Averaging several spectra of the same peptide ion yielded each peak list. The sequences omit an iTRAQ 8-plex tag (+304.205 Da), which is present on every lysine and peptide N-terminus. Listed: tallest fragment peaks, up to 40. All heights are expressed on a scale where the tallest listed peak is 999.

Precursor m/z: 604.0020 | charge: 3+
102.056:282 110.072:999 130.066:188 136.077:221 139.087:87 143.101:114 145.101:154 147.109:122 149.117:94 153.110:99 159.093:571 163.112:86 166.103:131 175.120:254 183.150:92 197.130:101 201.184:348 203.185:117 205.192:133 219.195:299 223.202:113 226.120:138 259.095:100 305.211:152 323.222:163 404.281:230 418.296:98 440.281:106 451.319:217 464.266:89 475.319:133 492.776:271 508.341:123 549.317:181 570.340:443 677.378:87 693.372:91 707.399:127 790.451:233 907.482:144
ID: VAEWLAEHPQVAR (prob. 0.99)
Backbone bonds with an ion: 7 of 12
Organism: Escherichia coli
Order taken from the database: E3-W4, A6-E7, P9-A12
Interpreted peaks:
175.120: y1
570.340: y5
707.399: y6
907.482: y8
404.281: b1
475.319: b2
790.451: b4
226.120: int PQ
102.056: imm(E)
110.072: imm(H)
159.093: imm(W)
305.211: whole tag

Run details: The sample derives from Escherichia coli. Fragmentation was done with HCD.